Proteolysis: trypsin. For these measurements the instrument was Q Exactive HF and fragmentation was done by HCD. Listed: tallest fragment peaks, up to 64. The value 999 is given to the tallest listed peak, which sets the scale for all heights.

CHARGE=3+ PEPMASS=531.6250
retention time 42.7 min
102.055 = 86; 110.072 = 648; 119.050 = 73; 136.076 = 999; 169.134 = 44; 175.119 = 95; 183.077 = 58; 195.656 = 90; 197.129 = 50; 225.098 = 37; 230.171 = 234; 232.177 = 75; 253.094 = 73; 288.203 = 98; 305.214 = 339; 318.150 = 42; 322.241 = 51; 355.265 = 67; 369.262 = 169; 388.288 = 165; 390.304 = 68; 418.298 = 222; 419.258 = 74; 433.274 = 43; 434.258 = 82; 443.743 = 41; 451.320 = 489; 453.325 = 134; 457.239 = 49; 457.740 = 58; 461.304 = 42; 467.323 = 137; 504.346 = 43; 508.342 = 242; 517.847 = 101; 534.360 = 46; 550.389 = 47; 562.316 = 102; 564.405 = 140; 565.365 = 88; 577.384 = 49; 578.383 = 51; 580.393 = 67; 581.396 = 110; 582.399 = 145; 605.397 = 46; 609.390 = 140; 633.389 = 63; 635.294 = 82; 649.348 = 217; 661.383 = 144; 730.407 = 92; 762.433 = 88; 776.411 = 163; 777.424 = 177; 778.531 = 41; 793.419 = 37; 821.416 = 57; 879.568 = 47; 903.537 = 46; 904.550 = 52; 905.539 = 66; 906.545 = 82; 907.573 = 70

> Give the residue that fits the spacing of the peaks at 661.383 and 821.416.
Taking the difference yields 160.033, in agreement with cysteine (C) with carbamidomethylation, residue mass 160.031.

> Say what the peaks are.
m/z 102.055: immonium E
m/z 136.076: immonium Y
m/z 305.214: tag ion
m/z 390.304: a1+
m/z 418.298: b1+
m/z 451.320: y1+
m/z 457.740: y5-H2O++
m/z 504.346: a2+
m/z 508.342: y2+
m/z 609.390: y3+
m/z 633.389: a3+
m/z 661.383: b3+
m/z 793.419: a4+
m/z 821.416: b4+

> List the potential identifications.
{"[+304.2071]-INEC[+57.0215]YTGK[+304.2071]": "confident, 99%"}

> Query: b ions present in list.
b1, b3 and b4.